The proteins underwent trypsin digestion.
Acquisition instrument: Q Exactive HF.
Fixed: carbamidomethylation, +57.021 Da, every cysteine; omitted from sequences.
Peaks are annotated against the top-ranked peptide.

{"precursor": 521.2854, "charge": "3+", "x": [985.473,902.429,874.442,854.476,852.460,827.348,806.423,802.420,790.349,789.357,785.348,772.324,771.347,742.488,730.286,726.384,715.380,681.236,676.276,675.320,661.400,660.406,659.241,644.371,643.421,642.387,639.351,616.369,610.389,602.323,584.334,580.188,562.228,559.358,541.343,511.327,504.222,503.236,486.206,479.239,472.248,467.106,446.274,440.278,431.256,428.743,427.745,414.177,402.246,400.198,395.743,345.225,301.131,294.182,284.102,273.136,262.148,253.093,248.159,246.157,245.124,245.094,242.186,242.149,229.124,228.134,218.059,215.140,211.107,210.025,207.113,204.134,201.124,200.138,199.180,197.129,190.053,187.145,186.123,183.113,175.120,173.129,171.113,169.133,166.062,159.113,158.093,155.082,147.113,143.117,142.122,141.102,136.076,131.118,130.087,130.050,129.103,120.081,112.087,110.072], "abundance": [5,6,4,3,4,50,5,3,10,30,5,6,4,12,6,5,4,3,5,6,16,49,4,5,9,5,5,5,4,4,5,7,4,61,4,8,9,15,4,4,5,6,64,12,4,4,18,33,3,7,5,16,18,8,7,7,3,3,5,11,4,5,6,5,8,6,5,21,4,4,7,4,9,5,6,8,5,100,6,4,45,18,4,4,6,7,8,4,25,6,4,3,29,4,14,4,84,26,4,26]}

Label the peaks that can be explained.
175.120 → y1 +R
246.157 → y2 +A
345.225 → y3 +V
446.274 → y4 +T
559.358 → y5 +L
660.406 → y6 +T
242.186 → b2 +IK
675.320 → b6
789.357 → b7 +N
158.093 → y1-17
541.343 → y5-18
141.102 → b3-18(2+)
771.347 → b7-18
772.324 → b7-17
985.473 → b9-18
112.087 → imm. R-17

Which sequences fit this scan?
#1 IKGCTDNLTLTVAR 0.99